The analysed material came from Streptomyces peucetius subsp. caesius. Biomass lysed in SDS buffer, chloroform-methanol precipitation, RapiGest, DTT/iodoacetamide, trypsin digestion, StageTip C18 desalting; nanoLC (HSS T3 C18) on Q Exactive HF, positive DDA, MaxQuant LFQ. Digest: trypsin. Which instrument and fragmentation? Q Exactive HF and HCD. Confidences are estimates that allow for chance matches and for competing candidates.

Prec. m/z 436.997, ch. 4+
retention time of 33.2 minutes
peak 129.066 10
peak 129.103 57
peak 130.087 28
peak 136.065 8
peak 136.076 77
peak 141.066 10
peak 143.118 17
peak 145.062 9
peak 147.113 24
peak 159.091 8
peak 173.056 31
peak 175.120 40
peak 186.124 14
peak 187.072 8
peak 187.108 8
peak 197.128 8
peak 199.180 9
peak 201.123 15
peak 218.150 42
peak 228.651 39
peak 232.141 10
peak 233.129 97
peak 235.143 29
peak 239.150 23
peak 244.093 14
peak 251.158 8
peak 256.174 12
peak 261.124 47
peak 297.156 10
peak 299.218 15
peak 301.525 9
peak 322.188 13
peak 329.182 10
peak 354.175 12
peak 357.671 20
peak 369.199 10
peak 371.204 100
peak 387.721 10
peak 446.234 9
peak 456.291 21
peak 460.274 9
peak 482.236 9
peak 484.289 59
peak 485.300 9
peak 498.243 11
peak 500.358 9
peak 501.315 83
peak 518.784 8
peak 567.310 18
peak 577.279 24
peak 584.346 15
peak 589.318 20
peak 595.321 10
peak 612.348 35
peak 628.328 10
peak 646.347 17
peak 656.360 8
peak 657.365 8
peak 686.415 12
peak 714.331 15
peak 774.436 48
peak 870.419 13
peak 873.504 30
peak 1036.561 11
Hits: {"VRDLQPYVGKELEAK": "99%"}
Modified residues: none
Bond coverage: 11 of 14
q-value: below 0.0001
Source protein: 30S ribosomal protein S1 (rpsA, A0ABY6I3I2)
Position in protein: 161-175
Precursor neutral mass: 1743.959 Da
Fragment ions:
  371.204 b3
  233.129 internal-PY-28
  136.076 imm. Y
  484.289 b4
  129.103 y1-18
  774.436 y7
  261.124 internal-PY
  218.150 y2
  612.348 b5
  873.504 y8
  130.087 y1-17
  147.113 y1
  239.150 b2-17
  456.291 a4
  589.318 y5
  567.310 y10(2+)
  201.123 y2-17
  186.124 internal-GK
  354.175 b3-17
  256.174 b2
  1036.561 y9
  387.721 y7(2+)
  595.321 b5-17
  329.182 y3-18
  460.274 y4
  518.784 y9(2+)
Probably mixed in: DGAVVGVHMVGDR, charge 3, m/z 437.89; its peaks: b2 173.056, y1 175.120, b3 244.093, y4 446.234, y5 577.279, y6 714.331, y8 870.419